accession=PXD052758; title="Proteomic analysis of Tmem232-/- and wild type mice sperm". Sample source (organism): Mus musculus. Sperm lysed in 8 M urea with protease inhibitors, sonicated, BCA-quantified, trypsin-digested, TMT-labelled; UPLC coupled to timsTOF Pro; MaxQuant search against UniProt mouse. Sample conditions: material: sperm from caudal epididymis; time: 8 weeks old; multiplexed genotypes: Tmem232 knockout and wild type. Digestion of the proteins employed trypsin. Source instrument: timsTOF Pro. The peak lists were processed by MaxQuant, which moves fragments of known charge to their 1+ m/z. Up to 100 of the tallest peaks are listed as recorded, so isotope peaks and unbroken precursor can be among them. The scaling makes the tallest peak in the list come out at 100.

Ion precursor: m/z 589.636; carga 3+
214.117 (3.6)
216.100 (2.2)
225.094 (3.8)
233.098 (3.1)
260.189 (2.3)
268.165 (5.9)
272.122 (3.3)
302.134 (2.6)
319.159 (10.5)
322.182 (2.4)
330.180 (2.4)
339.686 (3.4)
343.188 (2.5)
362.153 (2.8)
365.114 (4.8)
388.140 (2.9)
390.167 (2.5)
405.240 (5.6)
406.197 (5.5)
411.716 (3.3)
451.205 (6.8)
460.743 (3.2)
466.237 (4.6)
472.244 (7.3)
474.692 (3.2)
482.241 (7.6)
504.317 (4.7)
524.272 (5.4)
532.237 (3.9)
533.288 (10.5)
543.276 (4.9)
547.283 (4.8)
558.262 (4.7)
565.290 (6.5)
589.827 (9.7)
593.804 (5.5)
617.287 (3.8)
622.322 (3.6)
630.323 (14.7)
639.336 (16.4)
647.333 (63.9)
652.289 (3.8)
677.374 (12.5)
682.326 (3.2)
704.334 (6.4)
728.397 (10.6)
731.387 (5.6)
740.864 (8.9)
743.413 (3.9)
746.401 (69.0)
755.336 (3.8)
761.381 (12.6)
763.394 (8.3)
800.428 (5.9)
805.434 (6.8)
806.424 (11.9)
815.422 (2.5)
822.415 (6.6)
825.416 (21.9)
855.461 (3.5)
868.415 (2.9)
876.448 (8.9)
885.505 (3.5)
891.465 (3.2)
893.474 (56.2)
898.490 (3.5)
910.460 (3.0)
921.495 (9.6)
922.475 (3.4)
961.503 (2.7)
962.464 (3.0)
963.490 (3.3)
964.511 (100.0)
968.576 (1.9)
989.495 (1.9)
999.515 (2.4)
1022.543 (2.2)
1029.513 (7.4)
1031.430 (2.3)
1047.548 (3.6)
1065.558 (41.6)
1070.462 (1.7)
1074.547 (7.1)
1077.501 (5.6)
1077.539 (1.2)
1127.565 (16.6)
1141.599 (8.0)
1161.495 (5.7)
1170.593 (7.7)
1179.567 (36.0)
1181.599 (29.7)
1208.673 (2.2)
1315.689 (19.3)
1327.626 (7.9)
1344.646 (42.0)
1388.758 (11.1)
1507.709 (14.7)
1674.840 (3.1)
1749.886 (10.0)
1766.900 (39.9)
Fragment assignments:
m/z 451.205: b5
m/z 593.804: y9-NH3^2+
m/z 639.336: y5
m/z 677.374: b7
m/z 805.434: b8
m/z 825.416: y6
m/z 1327.626: b12-NH3
m/z 1344.646: b12
m/z 1507.709: b13
m/z 1766.900: p
Assignment: GGQHALLQHWSEYIK (confidence 90%)
Elemental formula: C81H119N23O22
Calculated mass: 1765.8900 Da
Bonds covered: 7 of 14
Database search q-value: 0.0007
Source protein: Cullin-4A (Cul4a, Q3TCH7)
Species: Mus musculus
Observed mass: 1765.886 Da
Order not shown by the fragments: G1-A5, S11-E12, I14-K15